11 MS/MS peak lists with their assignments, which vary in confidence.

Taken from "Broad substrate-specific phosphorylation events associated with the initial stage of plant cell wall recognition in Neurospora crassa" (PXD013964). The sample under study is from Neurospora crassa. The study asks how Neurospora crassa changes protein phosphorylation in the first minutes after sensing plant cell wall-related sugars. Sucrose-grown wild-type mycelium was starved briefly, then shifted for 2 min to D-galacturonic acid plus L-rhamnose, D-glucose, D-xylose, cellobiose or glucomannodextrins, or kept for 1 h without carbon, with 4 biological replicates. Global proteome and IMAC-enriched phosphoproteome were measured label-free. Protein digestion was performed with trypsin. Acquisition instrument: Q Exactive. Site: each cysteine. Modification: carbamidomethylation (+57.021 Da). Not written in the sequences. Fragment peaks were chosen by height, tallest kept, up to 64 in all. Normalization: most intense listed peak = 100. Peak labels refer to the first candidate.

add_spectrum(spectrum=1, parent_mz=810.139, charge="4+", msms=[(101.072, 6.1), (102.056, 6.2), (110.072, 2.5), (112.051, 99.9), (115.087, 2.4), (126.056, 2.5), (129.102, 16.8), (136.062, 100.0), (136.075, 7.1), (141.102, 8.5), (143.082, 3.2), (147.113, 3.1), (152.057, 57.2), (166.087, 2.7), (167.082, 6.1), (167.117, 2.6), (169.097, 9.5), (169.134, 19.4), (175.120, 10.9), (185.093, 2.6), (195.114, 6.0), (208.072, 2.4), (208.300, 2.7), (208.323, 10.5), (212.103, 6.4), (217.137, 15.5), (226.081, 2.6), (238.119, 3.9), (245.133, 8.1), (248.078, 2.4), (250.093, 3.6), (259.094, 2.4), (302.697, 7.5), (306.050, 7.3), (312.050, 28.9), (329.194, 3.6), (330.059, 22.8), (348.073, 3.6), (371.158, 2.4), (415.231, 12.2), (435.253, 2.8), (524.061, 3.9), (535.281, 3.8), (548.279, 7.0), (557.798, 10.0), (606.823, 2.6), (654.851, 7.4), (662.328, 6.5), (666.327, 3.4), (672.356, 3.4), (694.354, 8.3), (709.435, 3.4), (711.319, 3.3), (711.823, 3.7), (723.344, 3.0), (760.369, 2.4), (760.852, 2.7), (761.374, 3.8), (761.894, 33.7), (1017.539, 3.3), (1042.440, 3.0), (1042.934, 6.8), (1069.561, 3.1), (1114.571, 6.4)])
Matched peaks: 175.120 y1 +R; 548.279 y5; 1017.539 y10; 1114.571 y11 +P; 557.798 y11++; 654.851 y13++ +PP; 143.082 b2 +AA; 212.103 b3-H2O; 115.087 a2; 101.072 Q immonium
Best hit: AASTST[+79.9663]PPPQQM[+15.9949]SARPPQPPPPTTAVSASQR (doubtful, 25%); else AAS[+79.9663]TSTPPPQQM[+15.9949]SARPPQPPPPTTAVSASQR (doubtful, 10%); else AASTS[+79.9663]TPPPQQM[+15.9949]SARPPQPPPPTTAVSASQR (doubtful, 10%)
Same sequence; the site is what is uncertain.
Measured neutral mass: 3236.527 Da

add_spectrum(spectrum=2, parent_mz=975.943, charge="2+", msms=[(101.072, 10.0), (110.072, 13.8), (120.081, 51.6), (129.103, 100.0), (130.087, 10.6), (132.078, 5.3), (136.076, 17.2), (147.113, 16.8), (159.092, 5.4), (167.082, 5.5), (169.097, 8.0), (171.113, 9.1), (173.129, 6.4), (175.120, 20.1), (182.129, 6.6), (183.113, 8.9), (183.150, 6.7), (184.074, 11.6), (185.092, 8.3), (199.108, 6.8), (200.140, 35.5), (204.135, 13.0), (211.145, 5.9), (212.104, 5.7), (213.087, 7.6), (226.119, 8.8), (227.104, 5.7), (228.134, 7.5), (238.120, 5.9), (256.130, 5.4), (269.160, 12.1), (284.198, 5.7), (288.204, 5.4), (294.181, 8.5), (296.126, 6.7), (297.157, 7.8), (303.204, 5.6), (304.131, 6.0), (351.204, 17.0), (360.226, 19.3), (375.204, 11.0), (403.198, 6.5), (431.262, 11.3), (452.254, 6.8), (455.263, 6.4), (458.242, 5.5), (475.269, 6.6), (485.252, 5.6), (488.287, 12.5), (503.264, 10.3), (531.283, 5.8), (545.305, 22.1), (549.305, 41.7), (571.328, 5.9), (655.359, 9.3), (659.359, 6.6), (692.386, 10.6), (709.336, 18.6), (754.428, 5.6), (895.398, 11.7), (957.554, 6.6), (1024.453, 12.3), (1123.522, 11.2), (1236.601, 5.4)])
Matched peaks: 147.113 y1 +K; 294.181 y2 +F; 351.204 y3 +G; 452.254 y4 +T; 549.305 y5 +P; 709.336 y6 +C; 1024.453 y8 +EW; 1123.522 y9 +V; 1236.601 y10 +L; 200.140 b2 +AK; 129.103 y1-H2O; 130.087 y1-NH3; 182.129 b2-H2O; 183.113 b2-NH3; 269.160 b3-H3PO4; 503.264 b5-H3PO4; 238.120 int(PTG-H2O); 256.130 int(PTG); 375.204 int(FNL); 403.198 int(PTGF); 120.081 F immonium; 159.092 W immonium
Best hit: AKS[+79.9663]SFNLVEWCPTGFK (leaning, 70%); else AKSS[+79.9663]FNLVEWCPTGFK (doubtful, 30%)
Same sequence; the site is what is uncertain.
Organism: Neurospora crassa
Measured neutral mass: 1949.871 Da

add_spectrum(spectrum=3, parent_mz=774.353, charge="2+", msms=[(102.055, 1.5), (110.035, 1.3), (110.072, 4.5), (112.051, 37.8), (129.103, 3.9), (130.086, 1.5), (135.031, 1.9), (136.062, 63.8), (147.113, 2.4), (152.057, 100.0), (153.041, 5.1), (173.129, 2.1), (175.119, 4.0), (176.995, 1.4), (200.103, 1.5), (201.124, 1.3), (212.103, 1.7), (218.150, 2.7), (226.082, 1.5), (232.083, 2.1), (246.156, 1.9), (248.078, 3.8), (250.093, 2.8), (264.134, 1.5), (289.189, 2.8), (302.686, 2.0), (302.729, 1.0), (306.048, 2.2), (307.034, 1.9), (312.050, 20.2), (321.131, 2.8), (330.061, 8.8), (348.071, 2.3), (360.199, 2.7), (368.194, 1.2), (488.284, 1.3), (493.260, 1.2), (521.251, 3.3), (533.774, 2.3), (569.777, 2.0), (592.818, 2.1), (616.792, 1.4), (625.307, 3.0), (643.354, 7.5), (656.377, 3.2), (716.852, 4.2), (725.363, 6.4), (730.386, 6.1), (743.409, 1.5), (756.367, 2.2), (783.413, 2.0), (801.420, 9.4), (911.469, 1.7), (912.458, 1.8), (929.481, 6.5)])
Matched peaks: 175.119 y1 +R; 246.156 y2 +A; 360.199 y4 +GG; 643.354 y7 +PSV; 730.386 y8 +S; 801.420 y9 +A; 929.481 y10 +Q; 533.774 y11++ +H; 201.124 b2 +TV; 783.413 y9-H2O; 911.469 y10-H2O; 912.458 y10-NH3; 625.307 y13-H3PO4++; 521.251 b5-H3PO4; 173.129 a2; 725.363 p-H3PO4++; 110.072 H immonium
Best hit: TVS[+79.9663]NHQASPSVGGAR (confident, 98%)
Theoretical neutral mass: 1546.6889 Da
Matched intensity: 18%
Organism: Neurospora crassa
Measured neutral mass: 1546.691 Da
Residues the ladder does not order: T1-V2, S3-N4, P9-V11

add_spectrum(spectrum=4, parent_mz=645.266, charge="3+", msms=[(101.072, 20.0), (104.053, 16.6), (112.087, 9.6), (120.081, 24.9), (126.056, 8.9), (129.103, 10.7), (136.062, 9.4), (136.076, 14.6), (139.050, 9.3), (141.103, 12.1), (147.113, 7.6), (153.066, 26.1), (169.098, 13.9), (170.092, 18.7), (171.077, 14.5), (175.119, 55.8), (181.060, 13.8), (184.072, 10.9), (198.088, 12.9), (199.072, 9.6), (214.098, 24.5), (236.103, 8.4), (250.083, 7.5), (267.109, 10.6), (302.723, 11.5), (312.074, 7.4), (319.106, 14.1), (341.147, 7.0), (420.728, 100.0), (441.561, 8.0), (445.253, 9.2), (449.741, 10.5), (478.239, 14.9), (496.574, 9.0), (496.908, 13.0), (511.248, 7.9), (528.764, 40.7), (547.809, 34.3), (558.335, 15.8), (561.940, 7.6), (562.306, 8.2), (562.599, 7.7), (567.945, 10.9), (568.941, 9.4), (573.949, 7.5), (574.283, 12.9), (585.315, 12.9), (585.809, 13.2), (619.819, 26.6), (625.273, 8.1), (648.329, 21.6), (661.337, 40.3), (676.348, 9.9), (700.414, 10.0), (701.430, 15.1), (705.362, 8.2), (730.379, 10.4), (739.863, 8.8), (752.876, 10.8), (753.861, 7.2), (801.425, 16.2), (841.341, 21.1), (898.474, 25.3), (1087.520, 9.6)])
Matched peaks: 175.119 y1 +R; 420.728 y6++; 478.239 y7++ +D; 528.764 y8++ +T; 562.306 y4-NH3; 676.348 y5-NH3; 619.819 y10-H3PO4++; 198.088 b2-H2O; 199.072 b2-NH3; 101.072 a1; 112.087 R-NH3 immonium; 120.081 F immonium
Best hit: QSS[+79.9663]NTS[+79.9663]LTDFNTFRR (tentative, 45%); else QS[+79.9663]SNTS[+79.9663]LTDFNTFRR (doubtful, 20%); else QSSNT[+79.9663]S[+79.9663]LTDFNTFRR (doubtful, 20%)
Same sequence; the site is what is uncertain.
Organism: Neurospora crassa
Measured neutral mass: 1932.776 Da

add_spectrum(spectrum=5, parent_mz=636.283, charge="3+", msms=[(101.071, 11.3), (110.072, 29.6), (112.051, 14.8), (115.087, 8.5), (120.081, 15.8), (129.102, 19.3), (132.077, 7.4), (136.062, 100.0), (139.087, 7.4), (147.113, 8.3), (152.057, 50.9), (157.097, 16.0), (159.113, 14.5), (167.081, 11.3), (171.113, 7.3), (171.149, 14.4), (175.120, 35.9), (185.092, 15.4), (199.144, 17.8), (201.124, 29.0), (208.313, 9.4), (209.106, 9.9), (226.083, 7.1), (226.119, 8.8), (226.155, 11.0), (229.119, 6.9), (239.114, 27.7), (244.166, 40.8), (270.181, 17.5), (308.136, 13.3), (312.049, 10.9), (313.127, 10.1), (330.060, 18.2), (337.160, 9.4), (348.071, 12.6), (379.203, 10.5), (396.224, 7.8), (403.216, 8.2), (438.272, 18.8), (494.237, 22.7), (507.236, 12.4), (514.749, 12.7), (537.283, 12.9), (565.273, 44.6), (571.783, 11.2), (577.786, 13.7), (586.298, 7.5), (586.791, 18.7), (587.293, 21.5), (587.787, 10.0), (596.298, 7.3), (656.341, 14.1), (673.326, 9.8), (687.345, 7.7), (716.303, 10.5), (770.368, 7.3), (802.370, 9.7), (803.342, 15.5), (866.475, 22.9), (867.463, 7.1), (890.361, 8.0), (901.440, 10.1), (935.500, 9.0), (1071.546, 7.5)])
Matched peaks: 147.113 y1 +K; 244.166 y2 +P; 716.303 y6; 803.342 y7 +S; 890.361 y8 +S; 229.119 b2 +DI; 494.237 b4 +QH; 565.273 b5 +A; 129.102 y1-H2O; 226.155 y2-H2O; 201.124 a2; 537.283 a5; 226.119 int(APG); 337.160 int(QHA); 101.071 Q immonium; 110.072 H immonium; 120.081 F immonium
Best hit: DIQHAPGSNPSSGFST[+79.9663]PK (leaning, 65%); else DIQHAPGSNPSSGFS[+79.9663]TPK (doubtful, 25%)
Same sequence; the site is what is uncertain.
Organism: Neurospora crassa
Measured neutral mass: 1905.827 Da

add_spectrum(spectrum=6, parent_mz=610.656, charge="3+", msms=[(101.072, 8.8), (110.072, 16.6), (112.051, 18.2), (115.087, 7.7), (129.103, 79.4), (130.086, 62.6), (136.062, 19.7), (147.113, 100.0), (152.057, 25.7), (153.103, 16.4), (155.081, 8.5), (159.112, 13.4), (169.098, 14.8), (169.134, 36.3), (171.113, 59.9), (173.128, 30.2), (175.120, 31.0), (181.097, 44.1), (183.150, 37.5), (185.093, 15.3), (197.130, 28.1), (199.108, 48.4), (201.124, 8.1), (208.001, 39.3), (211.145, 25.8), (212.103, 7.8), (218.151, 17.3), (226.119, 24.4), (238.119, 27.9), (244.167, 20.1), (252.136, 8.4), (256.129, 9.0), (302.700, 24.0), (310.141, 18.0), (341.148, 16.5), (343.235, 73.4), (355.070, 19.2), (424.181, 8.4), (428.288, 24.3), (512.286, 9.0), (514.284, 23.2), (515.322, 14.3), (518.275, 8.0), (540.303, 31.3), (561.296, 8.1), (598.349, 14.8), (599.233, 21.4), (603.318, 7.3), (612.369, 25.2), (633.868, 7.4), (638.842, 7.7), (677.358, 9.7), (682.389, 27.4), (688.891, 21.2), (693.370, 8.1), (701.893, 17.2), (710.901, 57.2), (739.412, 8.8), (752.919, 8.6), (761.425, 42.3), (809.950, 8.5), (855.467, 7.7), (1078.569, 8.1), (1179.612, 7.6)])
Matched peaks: 147.113 y1 +K; 343.235 y3 +PV; 515.322 y5 +TA; 561.296 y10++; 211.145 b2 +IP; 129.103 y1-H2O; 130.086 y1-NH3; 598.349 y12-H3PO4++; 633.868 y13-H3PO4++; 682.389 y14-H3PO4++; 710.901 y15-H3PO4++; 761.425 y16-H3PO4++; 809.950 y17-H3PO4++; 183.150 a2; 226.119 int(GPA); 238.119 int(PTG-H2O); 256.129 int(PTG)
Best hit: IPTGPAATSRPVS[+79.9663]TAPVK (leaning, 65%); else IPTGPAATS[+79.9663]RPVSTAPVK (doubtful, 20%); else IPTGPAAT[+79.9663]SRPVSTAPVK (doubtful, 5%)
Same sequence; the site is what is uncertain.
Organism: Neurospora crassa
Measured neutral mass: 1828.946 Da

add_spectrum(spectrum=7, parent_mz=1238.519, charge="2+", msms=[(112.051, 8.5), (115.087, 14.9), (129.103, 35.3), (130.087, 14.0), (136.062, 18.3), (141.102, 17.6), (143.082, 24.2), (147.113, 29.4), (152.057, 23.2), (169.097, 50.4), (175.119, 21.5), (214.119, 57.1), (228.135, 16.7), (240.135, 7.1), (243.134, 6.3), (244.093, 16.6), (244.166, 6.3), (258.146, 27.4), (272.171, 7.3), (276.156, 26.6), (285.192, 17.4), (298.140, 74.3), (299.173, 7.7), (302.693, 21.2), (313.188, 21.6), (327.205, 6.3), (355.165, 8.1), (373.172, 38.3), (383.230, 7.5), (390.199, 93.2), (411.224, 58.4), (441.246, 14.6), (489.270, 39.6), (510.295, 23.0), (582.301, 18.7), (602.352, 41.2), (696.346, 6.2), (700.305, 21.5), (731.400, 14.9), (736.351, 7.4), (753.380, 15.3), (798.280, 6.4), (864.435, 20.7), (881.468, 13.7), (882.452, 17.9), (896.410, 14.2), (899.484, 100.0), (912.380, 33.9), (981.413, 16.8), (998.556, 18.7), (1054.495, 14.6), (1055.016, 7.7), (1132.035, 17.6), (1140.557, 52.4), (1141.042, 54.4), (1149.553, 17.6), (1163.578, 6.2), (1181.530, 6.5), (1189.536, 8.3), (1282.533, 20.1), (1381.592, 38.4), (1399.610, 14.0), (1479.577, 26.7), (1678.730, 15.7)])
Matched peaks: 147.113 y1 +K; 276.156 y2 +E; 390.199 y3 +N; 489.270 y4 +V; 602.352 y5 +L; 731.400 y6 +E; 899.484 y8 +PA; 998.556 y9 +V; 798.280 b8; 129.103 y1-H2O; 130.087 y1-NH3; 258.146 y2-H2O; 373.172 y3-NH3; 881.468 y8-H2O; 882.452 y8-NH3; 700.305 b8-H3PO4; 912.380 b10-H3PO4; 1479.577 b15-H3PO4; 1189.536 p-H3PO4++; 298.140 int(PAE); 327.205 int(LVN); 411.224 int(PAEL); 510.295 int(PAELV)
Best hit: GDSS[+79.9663]AGSRPDSAT[+79.9663]EVPAELVNEK (doubtful, 25%); else GDSS[+79.9663]AGSRPDS[+79.9663]ATEVPAELVNEK (doubtful, 20%); else GDS[+79.9663]SAGSRPDSAT[+79.9663]EVPAELVNEK (doubtful, 20%); else GDS[+79.9663]SAGSRPDS[+79.9663]ATEVPAELVNEK (doubtful, 15%)
Same sequence; the site is what is uncertain.
Measured neutral mass: 2475.023 Da

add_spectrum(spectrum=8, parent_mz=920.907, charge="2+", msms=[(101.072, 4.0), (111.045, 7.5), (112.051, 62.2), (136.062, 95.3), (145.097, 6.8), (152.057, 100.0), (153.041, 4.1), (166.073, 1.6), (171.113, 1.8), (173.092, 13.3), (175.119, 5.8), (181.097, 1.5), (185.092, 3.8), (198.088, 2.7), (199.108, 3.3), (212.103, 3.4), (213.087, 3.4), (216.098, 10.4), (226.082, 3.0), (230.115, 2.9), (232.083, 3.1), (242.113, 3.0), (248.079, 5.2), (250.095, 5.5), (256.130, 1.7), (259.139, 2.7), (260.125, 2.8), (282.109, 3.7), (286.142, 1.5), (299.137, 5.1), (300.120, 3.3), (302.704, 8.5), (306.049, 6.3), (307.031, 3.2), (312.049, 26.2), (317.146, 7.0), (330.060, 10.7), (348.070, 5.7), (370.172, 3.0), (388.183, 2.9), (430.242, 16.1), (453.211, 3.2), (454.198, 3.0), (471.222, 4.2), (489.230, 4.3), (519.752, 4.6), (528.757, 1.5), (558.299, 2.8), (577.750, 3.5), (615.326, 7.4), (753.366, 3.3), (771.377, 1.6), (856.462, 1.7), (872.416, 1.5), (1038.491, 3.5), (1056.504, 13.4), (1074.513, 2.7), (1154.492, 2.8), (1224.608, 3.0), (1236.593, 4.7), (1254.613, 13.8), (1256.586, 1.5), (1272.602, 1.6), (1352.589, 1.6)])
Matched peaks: 175.119 y1 +R; 430.242 y4 +PAS; 558.299 y6 +GA; 615.326 y7 +G; 1154.492 y12; 577.750 y12++; 1352.589 y14 +PT; 173.092 b2 +TA; 260.125 b3 +S; 388.183 b4 +Q; 489.230 b5 +T; 771.377 y9-H3PO4; 872.416 y10-H3PO4; 1056.504 y12-H3PO4; 528.757 y12-H3PO4++; 1254.613 y14-H3PO4; 242.113 b3-H2O; 370.172 b4-H2O; 471.222 b5-H2O; 145.097 a2; 256.130 int(PAS); 286.142 int(TPS); 299.137 int(SQT-H2O); 317.146 int(SQT); 101.072 Q immonium
Best hit: TASQTPTPSTSS[+79.9663]GGAPASR (tentative, 40%); else TASQTPTPSTS[+79.9663]SGGAPASR (tentative, 40%); else TASQTPTPST[+79.9663]SSGGAPASR (doubtful, 10%); else TASQTPTPS[+79.9663]TSSGGAPASR (doubtful, 5%)
Same sequence; the site is what is uncertain.
Organism: Neurospora crassa
Measured neutral mass: 1839.799 Da

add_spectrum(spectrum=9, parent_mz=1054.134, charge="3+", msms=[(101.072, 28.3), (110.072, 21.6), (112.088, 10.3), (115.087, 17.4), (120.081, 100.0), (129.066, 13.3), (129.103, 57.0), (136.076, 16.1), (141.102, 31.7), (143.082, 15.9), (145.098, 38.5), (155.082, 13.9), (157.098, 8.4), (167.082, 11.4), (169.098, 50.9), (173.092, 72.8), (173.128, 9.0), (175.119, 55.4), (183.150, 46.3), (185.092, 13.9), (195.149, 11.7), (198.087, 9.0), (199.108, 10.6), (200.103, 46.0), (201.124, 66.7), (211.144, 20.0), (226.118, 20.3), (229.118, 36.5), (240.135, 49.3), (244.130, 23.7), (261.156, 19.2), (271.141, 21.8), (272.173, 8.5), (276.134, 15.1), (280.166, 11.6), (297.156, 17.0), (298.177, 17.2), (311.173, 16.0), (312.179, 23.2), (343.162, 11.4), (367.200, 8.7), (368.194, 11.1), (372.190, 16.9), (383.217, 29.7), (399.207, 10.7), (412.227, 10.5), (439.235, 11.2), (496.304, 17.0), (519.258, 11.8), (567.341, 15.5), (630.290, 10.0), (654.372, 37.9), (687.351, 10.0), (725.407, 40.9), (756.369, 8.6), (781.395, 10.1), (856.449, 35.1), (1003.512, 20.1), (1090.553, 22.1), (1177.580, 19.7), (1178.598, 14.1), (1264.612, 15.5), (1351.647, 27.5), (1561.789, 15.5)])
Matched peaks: 175.119 y1 +R; 312.179 y2 +H; 383.217 y3 +A; 496.304 y4 +L; 567.341 y5 +A; 654.372 y6 +S; 725.407 y7 +A; 856.449 y8 +M; 1003.512 y9 +F; 1090.553 y10 +S; 1177.580 y11 +S; 1264.612 y12 +S; 1351.647 y13 +S; 1561.789 y15 +PI; 781.395 y15++; 173.092 b2 +TA; 244.130 b3 +A; 372.190 b4 +Q; 519.258 b5 +F; 155.082 b2-H2O; 226.118 b3-H2O; 687.351 b7-H2O; 145.098 a2; 115.087 int(AA-CO); 143.082 int(AA); 157.098 int(PS-CO); 167.082 int(PS-H2O); 173.128 int(IS-CO); 183.150 int(PI-CO); 185.092 int(PS); 200.103 int(AQ); 201.124 int(IS); 211.144 int(PI); 271.141 int(AAQ); 276.134 int(QF); 280.166 int(PIS-H2O); 298.177 int(PIS); 101.072 Q immonium; 110.072 H immonium; 112.088 R-NH3 immonium; 120.081 F immonium
Best hit: TAAQFSVS[+79.9663]PSTFQS[+79.9663]PISSSSFMASALAHR (tentative, 50%); else TAAQFS[+79.9663]VSPSTFQS[+79.9663]PISSSSFMASALAHR (doubtful, 10%); else TAAQFSVSPS[+79.9663]TFQS[+79.9663]PISSSSFMASALAHR (doubtful, 10%); else TAAQFSVS[+79.9663]PS[+79.9663]TFQSPISSSSFMASALAHR (doubtful, 5%)
Same sequence; the site is what is uncertain.
Measured neutral mass: 3159.380 Da

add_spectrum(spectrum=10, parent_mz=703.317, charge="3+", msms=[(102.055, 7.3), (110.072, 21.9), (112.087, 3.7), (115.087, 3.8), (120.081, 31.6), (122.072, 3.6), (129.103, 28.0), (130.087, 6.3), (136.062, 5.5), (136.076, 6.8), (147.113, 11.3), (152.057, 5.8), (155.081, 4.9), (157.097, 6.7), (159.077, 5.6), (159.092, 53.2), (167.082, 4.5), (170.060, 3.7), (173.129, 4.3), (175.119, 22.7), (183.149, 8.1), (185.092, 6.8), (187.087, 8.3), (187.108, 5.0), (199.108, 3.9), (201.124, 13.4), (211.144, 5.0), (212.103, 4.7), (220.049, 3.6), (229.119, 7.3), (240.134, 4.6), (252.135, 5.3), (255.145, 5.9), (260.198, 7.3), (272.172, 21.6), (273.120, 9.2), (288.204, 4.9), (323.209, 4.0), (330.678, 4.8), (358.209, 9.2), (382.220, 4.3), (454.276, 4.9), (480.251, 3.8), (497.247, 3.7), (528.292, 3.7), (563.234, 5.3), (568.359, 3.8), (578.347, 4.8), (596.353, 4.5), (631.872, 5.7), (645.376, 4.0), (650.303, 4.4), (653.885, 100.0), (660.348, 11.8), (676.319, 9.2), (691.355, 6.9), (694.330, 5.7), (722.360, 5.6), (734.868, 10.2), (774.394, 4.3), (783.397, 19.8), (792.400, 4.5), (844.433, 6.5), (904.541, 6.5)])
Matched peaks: 175.119 y1 +R; 272.172 y2 +P; 660.348 y6; 330.678 y6++; 844.433 y8 +PS; 255.145 y2-NH3; 691.355 y13-H3PO4++; 734.868 y14-H3PO4++; 783.397 y15-H3PO4++; 382.220 int(RPQ); 112.087 R-NH3 immonium; 120.081 F immonium; 159.092 W immonium
Best hit: [-17.0265]-QFWPSSRPQS[+79.9663]PSPSGFPR (leaning, 80%)
Measured neutral mass: 2106.929 Da

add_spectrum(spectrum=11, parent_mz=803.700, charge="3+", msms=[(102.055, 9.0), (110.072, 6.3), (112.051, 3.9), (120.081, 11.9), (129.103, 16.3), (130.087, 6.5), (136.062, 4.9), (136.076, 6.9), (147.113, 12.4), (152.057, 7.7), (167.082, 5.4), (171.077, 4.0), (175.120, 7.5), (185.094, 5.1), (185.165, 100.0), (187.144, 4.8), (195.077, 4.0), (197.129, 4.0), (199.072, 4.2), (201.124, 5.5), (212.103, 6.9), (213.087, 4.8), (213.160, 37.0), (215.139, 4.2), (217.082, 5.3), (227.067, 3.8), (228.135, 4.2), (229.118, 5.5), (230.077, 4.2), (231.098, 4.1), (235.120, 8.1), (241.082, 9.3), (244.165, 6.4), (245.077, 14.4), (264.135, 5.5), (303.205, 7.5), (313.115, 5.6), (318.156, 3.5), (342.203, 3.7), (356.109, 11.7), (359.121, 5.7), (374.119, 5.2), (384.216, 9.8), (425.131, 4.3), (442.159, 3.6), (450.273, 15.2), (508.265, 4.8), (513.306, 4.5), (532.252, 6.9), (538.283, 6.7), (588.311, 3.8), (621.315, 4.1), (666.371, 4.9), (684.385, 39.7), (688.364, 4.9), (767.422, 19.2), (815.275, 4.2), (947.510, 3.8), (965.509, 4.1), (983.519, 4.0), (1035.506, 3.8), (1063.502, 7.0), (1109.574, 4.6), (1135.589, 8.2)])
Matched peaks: 147.113 y1 +K; 303.205 y3 +GV; 450.273 y4 +F; 684.385 y6 +PH; 1063.502 y9 +PTT[+79.9663]; 532.252 y9++; 213.160 b2 +LV; 342.203 b3 +E; 129.103 y1-H2O; 130.087 y1-NH3; 767.422 y7-H3PO4; 384.216 y7-H3PO4++; 185.165 a2; 167.082 int(SP-H2O); 185.094 int(SP); 187.144 int(TI-CO); 197.129 int(TI-H2O); 199.072 int(DT-H2O); 201.124 int(VE-CO); 215.139 int(TI); 217.082 int(DT); 227.067 int(ED-H2O); 229.118 int(VE); 230.077 int(ND); 235.120 int(PH); 245.077 int(ED); 356.109 int(EED-H2O); 359.121 int(DEN); 374.119 int(EED); 102.055 E immonium; 110.072 H immonium; 120.081 F immonium
Best hit: LVEEDENDTITSPTT[+79.9663]PHFGVK (fairly confident, 90%)
Theoretical neutral mass: 2408.0785 Da
Matched intensity: 71%
Organism: Neurospora crassa
Measured neutral mass: 2408.078 Da
Residues the ladder does not order: L1-V2, E4-S12, P13-T15, P16-H17, G19-V20